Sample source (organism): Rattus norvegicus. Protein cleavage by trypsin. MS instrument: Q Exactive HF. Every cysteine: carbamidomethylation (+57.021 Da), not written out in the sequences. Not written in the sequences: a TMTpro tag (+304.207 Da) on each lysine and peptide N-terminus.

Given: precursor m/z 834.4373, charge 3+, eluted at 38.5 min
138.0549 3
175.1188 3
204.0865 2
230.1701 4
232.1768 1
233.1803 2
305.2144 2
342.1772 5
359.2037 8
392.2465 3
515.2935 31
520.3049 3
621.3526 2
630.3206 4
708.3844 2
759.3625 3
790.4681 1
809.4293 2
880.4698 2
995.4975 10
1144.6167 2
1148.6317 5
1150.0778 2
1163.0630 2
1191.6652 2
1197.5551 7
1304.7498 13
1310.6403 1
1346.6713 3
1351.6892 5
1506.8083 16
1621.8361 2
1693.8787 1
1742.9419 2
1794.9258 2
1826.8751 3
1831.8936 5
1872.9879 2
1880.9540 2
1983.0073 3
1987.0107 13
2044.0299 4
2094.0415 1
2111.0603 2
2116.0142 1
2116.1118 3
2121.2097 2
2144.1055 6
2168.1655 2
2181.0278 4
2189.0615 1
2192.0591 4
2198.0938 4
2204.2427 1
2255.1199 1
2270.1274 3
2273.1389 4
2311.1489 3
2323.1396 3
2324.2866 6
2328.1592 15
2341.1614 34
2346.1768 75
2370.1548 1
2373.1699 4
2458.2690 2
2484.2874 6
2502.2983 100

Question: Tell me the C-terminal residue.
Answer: That is arginine (R).

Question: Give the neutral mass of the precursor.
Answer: 2500.290 Da. Working: subtract the proton mass 1.00728 from the m/z, then multiply by 3.

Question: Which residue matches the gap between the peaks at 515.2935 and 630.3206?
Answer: The gap comes to 115.0271. The residue that fits is aspartate (D), residue mass 115.0269.

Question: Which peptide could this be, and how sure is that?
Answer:
1) SQTSTADSDLKEDGVPSR: 0.99

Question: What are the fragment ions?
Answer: y1 at 175.12; y3 at 359.20; y5 at 515.29; y6 at 630.32; y7 at 759.36; y8 at 1191.67; y9 at 1304.75; y11 at 1506.81; y12 at 1621.84; y15 at 1880.95; b1 at 392.25; b2 at 520.30; b3 at 621.35; b4 at 708.38; b5 at 809.43; b6 at 880.47; b7 at 995.50; b9 at 1197.56; b10 at 1310.64; b11 at 1742.94; b13 at 1987.01; b14 at 2044.03; y3-17 at 342.18; internal DLKE at 790.47; cleaved tag at 305.21

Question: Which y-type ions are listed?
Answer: y1, y3, y5, y6, y7, y8, y9, y11, y12 and y15.

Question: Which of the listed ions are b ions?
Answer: b1, b2, b3, b4, b5, b6, b7, b9, b10, b11, b13 and b14.

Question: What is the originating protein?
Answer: MAP/microtubule affinity-regulating kinase 3 (Mark3, Q8VHF0), residues 436 to 453.

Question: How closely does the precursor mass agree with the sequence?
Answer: Calc. m/z 834.4373, error -0.1 ppm.